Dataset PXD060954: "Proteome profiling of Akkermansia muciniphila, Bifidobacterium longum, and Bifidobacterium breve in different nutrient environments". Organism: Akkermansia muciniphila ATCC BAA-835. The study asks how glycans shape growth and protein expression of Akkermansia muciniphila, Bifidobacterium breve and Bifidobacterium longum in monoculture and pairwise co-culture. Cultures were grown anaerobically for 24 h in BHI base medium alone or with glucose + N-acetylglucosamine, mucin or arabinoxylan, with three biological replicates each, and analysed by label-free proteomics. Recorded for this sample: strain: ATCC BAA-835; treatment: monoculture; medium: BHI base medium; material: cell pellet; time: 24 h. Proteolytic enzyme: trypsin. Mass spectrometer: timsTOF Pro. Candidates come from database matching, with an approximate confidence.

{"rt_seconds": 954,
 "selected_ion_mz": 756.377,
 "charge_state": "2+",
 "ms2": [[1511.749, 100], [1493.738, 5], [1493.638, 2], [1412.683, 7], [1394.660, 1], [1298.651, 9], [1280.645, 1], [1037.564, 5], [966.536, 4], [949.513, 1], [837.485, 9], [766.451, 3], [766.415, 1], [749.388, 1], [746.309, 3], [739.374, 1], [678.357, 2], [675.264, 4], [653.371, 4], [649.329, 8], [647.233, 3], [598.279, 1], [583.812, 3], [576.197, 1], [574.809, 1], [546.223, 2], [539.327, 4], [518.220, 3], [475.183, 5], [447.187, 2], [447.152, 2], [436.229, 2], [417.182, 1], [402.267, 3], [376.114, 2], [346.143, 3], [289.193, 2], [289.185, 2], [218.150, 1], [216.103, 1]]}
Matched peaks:
218.15 y(2) +AK
289.19 y(3) +A
402.27 y(4) +L
539.33 y(5) +H
653.37 y(6) +N
766.45 y(7) +L
837.49 y(8) +A
966.54 y(9) +E
1037.56 y(10) +A
583.81 y(11) 2+ +E
649.33 y(12) 2+ +M
1412.68 y(13) +D
346.14 b(3) +VDM
475.18 b(4) +E
546.22 b(5) +A
675.26 b(6) +E
746.31 b(7) +A
949.51 y(9)-NH3
574.81 y(11)-H2O 2+
1280.65 y(12)-NH3
1394.66 y(13)-H2O
447.19 a(4)
1511.75 precursor
376.11 int DME
436.23 int ALNH
447.15 int DMEA
First choice: VDMEAEALNHLAAK [0.99]
Modifications: none
Molecular formula: C64H106N18O22S
Backbone bonds with an ion: 12 of 13
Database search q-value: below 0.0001
Protein match: Replication-associated recombination protein A (Amuc_0027, B2UL85)
Stretches of unproven order: A13-K14